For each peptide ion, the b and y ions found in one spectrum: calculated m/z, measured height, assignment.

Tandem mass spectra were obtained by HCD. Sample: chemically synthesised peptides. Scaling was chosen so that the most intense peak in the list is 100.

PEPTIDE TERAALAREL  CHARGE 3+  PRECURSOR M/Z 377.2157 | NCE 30
132.102 8.0% <y1>
194.103 3.0% <b3^2>
229.622 4.0% <b4^2>
231.098 2.0% <b2>
261.145 2.0% <y2>
265.140 2.0% <b5^2>
301.187 3.0% <y5^2>
387.199 12.0% <b3>
417.246 14.0% <y3>
435.251 3.0% <b8^2>
450.275 33.0% <y8^2>
488.283 100.0% <y4>
499.773 3.0% <b9^2>
514.796 69.0% <y9^2>
529.273 44.0% <b5>
601.367 34.0% <y5>
642.357 4.0% <b6>
672.404 7.0% <y6>
743.441 3.0% <y7>

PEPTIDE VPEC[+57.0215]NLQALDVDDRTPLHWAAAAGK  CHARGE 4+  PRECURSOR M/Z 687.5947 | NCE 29
147.113 23.3% <y1>
197.128 25.6% <b2>
204.134 25.6% <y2>
275.171 20.9% <y3>
326.171 11.6% <b3>
337.685 4.7% <y7^2>
346.208 20.9% <y4>
406.214 46.5% <y8^2>
417.246 32.6% <y5>
426.907 16.3% <y12^3>
465.249 30.2% <y13^3>
486.202 4.7% <b4>
488.283 72.1% <y6>
511.283 4.7% <y10^2>
536.615 34.9% <y15^3>
561.806 2.3% <y11^2>
574.957 11.6% <y16^3>
600.245 27.9% <b5>
612.651 20.9% <y17^3>
636.331 18.6% <y18^3>
639.857 9.3% <y12^2>
674.362 100.0% <y7>
679.017 14.0% <y19^3>
692.006 14.0% <b18^3>
697.370 25.6% <y13^2>
713.329 25.6% <b6>
716.711 7.0% <y20^3>
754.032 7.0% <b19^3>
754.726 11.6% <y21^3>
754.884 27.9% <y14^2>
777.711 9.3% <b20^3>
801.390 14.0% <b21^3>
804.418 34.9% <y15^2>
808.069 23.3% <y22^3>
811.421 18.6% <y8>
825.069 4.7% <b22^3>
841.387 20.9% <b7>
851.083 11.6% <y23^3>
861.932 74.4% <y16^2>
863.907 11.6% <b15^2>
867.755 2.3% <b24^3>
883.434 18.6% <y24^3>
912.424 25.6% <b8>
918.474 39.5% <y17^2>
953.992 55.8% <y18^2>
968.975 30.2% <b17^2>
1018.021 18.6% <y19^2>
1021.558 4.7% <y10>
1025.508 4.7% <b9>
1037.505 9.3% <b18^2>
1074.563 7.0% <y20^2>
1131.585 7.0% <y21^2>
1140.535 9.3% <b10>

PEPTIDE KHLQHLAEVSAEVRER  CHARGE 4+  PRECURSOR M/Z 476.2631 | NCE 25
175.119 4.0% <y1>
266.161 4.0% <b2>
280.169 23.0% <y4^2>
322.685 11.0% <b5^2>
379.227 27.0% <b6^2>
414.746 9.0% <b7^2>
420.230 7.0% <y11^3>
423.725 5.0% <y7^2>
465.916 10.0% <y12^3>
473.259 9.0% <y8^2>
479.267 4.0% <b8^2>
528.801 2.0% <b9^2>
537.781 28.0% <y9^2>
546.297 20.0% <y14^3>
572.317 2.0% <b10^2>
573.299 72.0% <y10^2>
591.983 100.0% <y15^3>
629.841 16.0% <y11^2>
644.363 8.0% <b5>
672.357 9.0% <b12^2>
698.371 6.0% <y12^2>
762.400 5.0% <y13^2>

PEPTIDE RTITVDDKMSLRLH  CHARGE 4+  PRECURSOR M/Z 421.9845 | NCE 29
156.077 74.0% <y1>
236.648 5.0% <b4^2>
258.156 24.0% <b2>
269.161 8.0% <y2>
269.677 2.0% <y4^2>
295.509 9.0% <y7^3>
313.193 5.0% <y5^2>
333.852 49.0% <y8^3>
343.695 2.0% <b6^2>
371.240 93.0% <b3>
378.713 20.0% <y6^2>
405.217 9.0% <y10^3>
425.262 10.0% <y3>
438.899 3.0% <y11^3>
442.760 33.0% <y7^2>
472.288 97.0% <b4>
472.926 9.0% <b12^3>
500.274 42.0% <y8^2>
510.620 2.0% <b13^3>
538.346 15.0% <y4>
557.787 100.0% <y9^2>
571.356 15.0% <b5>
607.322 34.0% <y10^2>
625.378 61.0% <y5>
657.845 18.0% <y11^2>
686.383 32.0% <b6>
756.419 53.0% <y6>
801.410 5.0% <b7>
884.513 3.0% <y7>
999.540 2.0% <y8>
1114.567 3.0% <y9>

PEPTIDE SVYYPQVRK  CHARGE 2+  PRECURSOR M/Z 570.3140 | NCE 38
147.113 2.0% <y1>
187.108 27.0% <b2>
303.214 3.0% <y2>
314.200 18.0% <y5^2>
350.171 11.0% <b3>
395.732 2.0% <y6^2>
402.282 4.0% <y3>
530.341 9.0% <y4>
627.394 100.0% <y5>
790.457 29.0% <y6>
953.520 41.0% <y7>

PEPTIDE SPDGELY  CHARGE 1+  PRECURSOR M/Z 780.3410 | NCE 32
182.081 6.0% <y1>
185.092 20.0% <b2>
295.165 11.0% <y2>
300.119 31.0% <b3>
357.140 29.0% <b4>
486.183 100.0% <b5>
599.267 28.0% <b6>
693.309 11.0% <y6>

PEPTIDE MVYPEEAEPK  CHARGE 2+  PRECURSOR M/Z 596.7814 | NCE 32
147.113 4.0% <y1>
231.116 100.0% <b2>
244.166 44.0% <y2>
373.208 4.0% <y3>
394.180 9.0% <b3>
400.195 71.0% <y7^2>
444.245 11.0% <y4>
481.727 33.0% <y8^2>
573.288 11.0% <y5>
702.330 14.0% <y6>
799.383 92.0% <y7>
962.447 46.0% <y8>
1061.515 6.0% <y9>

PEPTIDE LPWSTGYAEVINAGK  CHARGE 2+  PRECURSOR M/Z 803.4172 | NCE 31
147.113 17.0% <y1>
204.134 38.0% <y2>
211.144 75.0% <b2>
275.171 31.0% <y3>
389.214 60.0% <y4>
397.223 31.0% <b3>
484.255 16.0% <b4>
502.298 37.0% <y5>
585.303 3.0% <b5>
601.367 20.0% <y6>
642.325 5.0% <b6>
698.349 9.0% <y13^2>
730.409 20.0% <y7>
746.875 100.0% <y14^2>
801.446 43.0% <y8>
805.388 7.0% <b7>
876.425 6.0% <b8>
964.510 22.0% <y9>
1005.468 14.0% <b9>
1021.531 54.0% <y10>
1104.536 22.0% <b10>
1122.579 48.0% <y11>
1209.611 86.0% <y12>
1217.620 8.0% <b11>
1395.690 41.0% <y13>
1492.743 2.0% <y14>

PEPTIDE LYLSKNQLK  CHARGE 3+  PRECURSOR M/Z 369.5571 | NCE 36
147.113 51.0% <y1>
260.197 33.0% <y2>
277.155 19.0% <b2>
315.700 6.0% <y5^2>
359.216 21.0% <y6^2>
388.255 17.0% <y3>
502.298 80.0% <y4>
630.393 29.0% <y5>
717.425 100.0% <y6>
830.509 6.0% <y7>

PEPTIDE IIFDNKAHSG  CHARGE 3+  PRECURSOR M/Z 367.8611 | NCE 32
163.071 58.0% <y2>
227.175 11.0% <b2>
300.130 100.0% <y3>
307.156 13.0% <y6^2>
364.670 17.0% <y7^2>
371.167 53.0% <y4>
438.204 34.0% <y8^2>
499.262 35.0% <y5>
613.305 49.0% <y6>
728.332 78.0% <y7>
875.401 47.0% <y8>